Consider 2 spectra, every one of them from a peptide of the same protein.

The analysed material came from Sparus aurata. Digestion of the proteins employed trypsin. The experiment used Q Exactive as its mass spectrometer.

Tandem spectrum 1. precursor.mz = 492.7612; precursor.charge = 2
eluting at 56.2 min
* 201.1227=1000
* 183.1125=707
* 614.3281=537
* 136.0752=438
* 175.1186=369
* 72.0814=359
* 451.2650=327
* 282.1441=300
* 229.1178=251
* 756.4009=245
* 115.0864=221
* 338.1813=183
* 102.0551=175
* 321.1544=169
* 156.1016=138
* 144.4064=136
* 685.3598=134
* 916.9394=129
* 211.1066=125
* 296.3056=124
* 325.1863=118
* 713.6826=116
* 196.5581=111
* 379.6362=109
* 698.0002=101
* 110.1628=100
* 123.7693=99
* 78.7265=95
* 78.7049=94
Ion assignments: 175.1186 y1 +R | 338.1813 y2 +Y | 451.2650 y3 +L | 614.3281 y4 +Y | 685.3598 y5 +A | 756.4009 y6 +A | 229.1178 b2 +EV | 321.1544 y2-NH3 | 211.1066 b2-H2O | 282.1441 b3-H2O | 102.0551 a1 | 201.1227 a2 | 72.0814 immonium V | 136.0752 immonium Y
Peptide: EVAAYLYR (confident, 99%)

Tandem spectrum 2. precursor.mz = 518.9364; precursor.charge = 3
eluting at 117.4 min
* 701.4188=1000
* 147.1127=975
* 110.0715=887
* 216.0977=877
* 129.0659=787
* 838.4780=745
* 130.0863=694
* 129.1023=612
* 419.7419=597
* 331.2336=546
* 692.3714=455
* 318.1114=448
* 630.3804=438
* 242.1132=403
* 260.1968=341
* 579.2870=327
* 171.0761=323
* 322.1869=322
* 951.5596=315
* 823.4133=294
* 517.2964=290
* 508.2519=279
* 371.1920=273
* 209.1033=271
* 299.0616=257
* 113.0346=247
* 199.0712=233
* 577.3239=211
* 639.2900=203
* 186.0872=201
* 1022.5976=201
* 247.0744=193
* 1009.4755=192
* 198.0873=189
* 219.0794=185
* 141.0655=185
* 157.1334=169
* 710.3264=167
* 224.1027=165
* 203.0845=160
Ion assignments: 147.1127 y1 +K | 260.1968 y2 +L | 331.2336 y3 +A | 517.2964 y5 +AD | 630.3804 y6 +L | 701.4188 y7 +A | 838.4780 y8 +H | 419.7419 y8++ | 951.5596 y9 +L | 1022.5976 y10 +A | 577.3239 y11++ +M | 216.0977 b2 +TN | 129.1023 y1-H2O | 130.0863 y1-NH3 | 198.0873 b2-H2O | 199.0712 b2-NH3 | 186.0872 int. NA | 203.0845 int. MA | 209.1033 int. HA | 219.0794 int. DM-CO | 247.0744 int. DM | 318.1114 int. ADM | 322.1869 int. ALH | 371.1920 int. ALAD | 110.0715 immonium H
Peptide: TNADMALHALADALK (confident, 99%)

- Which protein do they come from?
  Alanine--glyoxylate aminotransferase (AGXT, A0A671UVS9).

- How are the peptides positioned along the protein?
  EVAAYLYR (390-397), TNADMALHALADALK (468-482).

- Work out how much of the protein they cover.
  23 of 489 residues; coverage 5%.